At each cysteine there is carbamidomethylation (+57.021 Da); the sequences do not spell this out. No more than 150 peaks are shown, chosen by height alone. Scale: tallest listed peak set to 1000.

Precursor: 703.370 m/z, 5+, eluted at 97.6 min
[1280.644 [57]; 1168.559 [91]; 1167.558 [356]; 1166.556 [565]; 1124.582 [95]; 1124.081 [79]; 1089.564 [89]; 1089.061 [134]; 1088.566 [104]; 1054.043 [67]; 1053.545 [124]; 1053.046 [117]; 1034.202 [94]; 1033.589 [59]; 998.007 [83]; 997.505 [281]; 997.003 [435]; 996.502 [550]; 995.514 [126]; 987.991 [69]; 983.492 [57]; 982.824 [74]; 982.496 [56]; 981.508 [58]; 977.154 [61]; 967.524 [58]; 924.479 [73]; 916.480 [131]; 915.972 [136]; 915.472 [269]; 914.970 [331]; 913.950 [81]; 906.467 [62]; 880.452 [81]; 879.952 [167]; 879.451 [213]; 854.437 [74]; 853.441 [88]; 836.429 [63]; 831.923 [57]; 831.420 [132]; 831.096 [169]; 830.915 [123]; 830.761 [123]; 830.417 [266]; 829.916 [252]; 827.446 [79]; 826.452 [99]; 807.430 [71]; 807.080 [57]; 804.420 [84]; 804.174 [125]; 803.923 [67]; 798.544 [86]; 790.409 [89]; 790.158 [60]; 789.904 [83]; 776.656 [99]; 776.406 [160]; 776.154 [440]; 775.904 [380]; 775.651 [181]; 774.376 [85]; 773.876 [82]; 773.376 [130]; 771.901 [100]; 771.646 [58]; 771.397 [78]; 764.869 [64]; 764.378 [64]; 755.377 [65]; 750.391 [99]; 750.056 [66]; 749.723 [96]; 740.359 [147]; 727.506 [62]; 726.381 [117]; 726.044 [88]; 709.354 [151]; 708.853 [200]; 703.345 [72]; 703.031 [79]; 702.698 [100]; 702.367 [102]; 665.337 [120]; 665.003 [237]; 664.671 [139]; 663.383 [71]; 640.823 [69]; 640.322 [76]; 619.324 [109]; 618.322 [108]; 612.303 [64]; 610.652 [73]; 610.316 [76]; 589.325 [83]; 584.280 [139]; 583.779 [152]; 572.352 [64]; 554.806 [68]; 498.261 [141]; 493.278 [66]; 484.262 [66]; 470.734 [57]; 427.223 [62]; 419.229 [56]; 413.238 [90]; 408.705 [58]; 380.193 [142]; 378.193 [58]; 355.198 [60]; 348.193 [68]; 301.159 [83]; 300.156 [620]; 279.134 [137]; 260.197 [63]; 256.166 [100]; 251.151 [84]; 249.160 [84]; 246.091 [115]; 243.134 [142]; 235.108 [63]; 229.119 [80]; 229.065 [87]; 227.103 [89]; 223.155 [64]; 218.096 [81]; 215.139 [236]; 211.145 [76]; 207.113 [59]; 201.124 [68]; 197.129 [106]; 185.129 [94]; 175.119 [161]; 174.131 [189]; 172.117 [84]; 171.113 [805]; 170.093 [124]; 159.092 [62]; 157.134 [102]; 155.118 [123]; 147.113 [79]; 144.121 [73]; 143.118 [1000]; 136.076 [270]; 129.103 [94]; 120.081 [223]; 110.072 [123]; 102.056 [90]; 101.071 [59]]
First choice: AVELPEKQEQLAAIYAVLEHLPEANHNSLER at M+1 (prob. 90%)
Mods: none; Monoisotopic mass: 3510.8107 Da; Intensity explained: 67%; Bond coverage: 18 of 30; Protein: Unconventional myosin-IXb (MYO9B, Q13459); Residues: 1794-1824; Organism: Homo sapiens; Precursor neutral mass: 3511.814 Da (M+1 peak); Order not shown by the fragments: A1-V2, P5-L11, P22-E23, A24-N25, N27-E30
Fragment annotation: 143.118 -> a(2); 171.113 -> b(2); 300.156 -> b(3); 1166.556 -> y(10); 996.502 -> y(17)(2+); 997.003 -> y(17)(2+)+i; 1167.558 -> y(10)+i; 914.970 -> y(16)(2+); 997.505 -> y(17)(2+)+2i; 136.076 -> imm(Y); 915.472 -> y(16)(2+)+i; 830.417 -> y(14)(2+)+i; 829.916 -> y(14)(2+); 665.003 -> y(17)(3+)+i; 215.139 -> int(EL-CO); 879.451 -> y(15)(2+); 708.853 -> y(12)(2+); 879.952 -> y(15)(2+)+i; 175.119 -> y(1); 583.779 -> y(10)(2+); 709.354 -> y(12)(2+)+i; 740.359 -> int(PEKQEQ); 380.193 -> int(LEH); 243.134 -> int(EL); 664.671 -> y(17)(3+); 584.280 -> y(10)(2+)+i; 915.972 -> y(16)(2+)+2i; 1089.061 -> y(19)(2+)+i; 831.420 -> y(14)(2+)+3i; 916.480 -> y(16)(2+)+3i; 773.376 -> y(13)(2+); 1053.545 -> y(18)(2+)+i; 830.915 -> y(14)(2+)+2i; 110.072 -> imm(H); 665.337 -> y(17)(3+)+2i; 726.381 -> y(19)(3+)+i; 1053.046 -> y(18)(2+); 619.324 -> y(5)+i; 618.322 -> y(5); 1088.566 -> y(19)(2+); 157.134 -> int(LA-CO); 256.166 -> int(LAA); 750.391 -> y(20)(3+)+2i; 749.723 -> y(20)(3+); 1124.582 -> y(20)(2+)+i; 185.129 -> int(LA); 1168.559 -> y(10)+2i; 413.238 -> b(4); 102.056 -> imm(E); 1089.564 -> y(19)(2+)+2i; 227.103 -> int(PE); 726.044 -> y(19)(3+); 774.376 -> y(13)(2+)+2i; 251.151 -> int(HL); 172.117 -> b(2)+i; 998.007 -> y(17)(2+)+3i; 301.159 -> b(3)+i; 773.876 -> y(13)(2+)+i; 880.452 -> y(15)(2+)+2i; 229.119 -> int(VE); 1124.081 -> y(20)(2+); 211.145 -> int(LP); 640.322 -> y(11)(2+); 610.316 -> y(16)(3+); 610.652 -> y(16)(3+)+i; 144.121 -> a(2)+i; 640.823 -> y(11)(2+)+i; 987.991 -> y(17)-NH3(2+); 201.124 -> int(SL); 348.193 -> int(AIY); 1054.043 -> y(18)(2+)+2i; 493.278 -> int(LEHL); 750.056 -> y(20)(3+)+i; 755.377 -> y(6); 764.869 -> y(13)-NH3(2+); 223.155 -> int(HL-CO); 612.303 -> int(PEKQE); 235.108 -> int(YA); 427.223 -> y(11)(3+); 355.198 -> int(PEK); 101.071 -> imm(Q); 207.113 -> int(YA-CO); 378.193 -> y(6)(2+); 470.734 -> y(8)(2+); 419.229 -> int(AAIY)

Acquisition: The origin of the sample is Homo sapiens. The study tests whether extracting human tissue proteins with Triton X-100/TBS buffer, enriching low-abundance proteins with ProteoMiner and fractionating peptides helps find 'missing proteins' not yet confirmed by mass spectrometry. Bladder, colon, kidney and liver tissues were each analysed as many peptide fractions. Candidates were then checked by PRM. The sample: material: kidney tissue; method: LC-MS/MS, Q Exactive HF. Peptides were generated by digestion with trypsin. Fragmentation: HCD.